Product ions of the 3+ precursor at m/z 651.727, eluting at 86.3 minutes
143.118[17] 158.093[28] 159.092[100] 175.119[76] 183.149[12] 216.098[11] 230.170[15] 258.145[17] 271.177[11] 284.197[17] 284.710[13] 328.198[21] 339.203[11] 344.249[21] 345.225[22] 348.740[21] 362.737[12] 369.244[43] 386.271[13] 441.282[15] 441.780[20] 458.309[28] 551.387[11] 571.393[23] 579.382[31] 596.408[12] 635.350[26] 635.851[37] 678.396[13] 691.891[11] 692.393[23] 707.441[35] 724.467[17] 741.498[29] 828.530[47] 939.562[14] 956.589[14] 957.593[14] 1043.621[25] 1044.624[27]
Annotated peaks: 159.092 immonium W; 175.119 y1; 828.530 y8; 635.851 b9(2+) iso1; 707.441 b4-NH3; 579.382 b3-NH3; 741.498 y7; 458.309 y4; 158.093 y1-NH3; 1044.624 y10 iso1; 635.350 b9(2+); 1043.621 y10; 571.393 y5; 345.225 y3; 328.198 y3-NH3; 284.197 int(GLL); 724.467 b4; 258.145 int(SGL); 230.170 tag ion; 441.282 y4-NH3; 957.593 y9 iso1; 939.562 y9-NH3; 956.589 y9; 386.271 b1; 362.737 b4(2+); 596.408 b3; 339.203 int(PLQ); 271.177 y2-NH3; 691.891 b10(2+); 216.098 int(SQ)
Proposed peptide: [TMT6plex]-RPLQWSQSGLLLGLR
Confidence: 0.99
Mods: a TMT 6/10/11-plex tag on the N-terminus | Elemental formula: C86[13C]4H150N25[15N]O22 | Monoisotopic mass: 1952.1523 Da | Residues the ladder does not order: P2-L3, G13-L14

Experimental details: Organism of origin: Mus musculus. Recorded for this sample: run type: fraction series; material: hippocampus; time: 12 months of age; extract: RIPA-insoluble fraction (8 M urea, 2% SDS); tmt mix: wild type and N40K transgenic; fraction: 33. Protease: trypsin. Mass spectrometer: Q Exactive HF. Fragmentation method: HCD.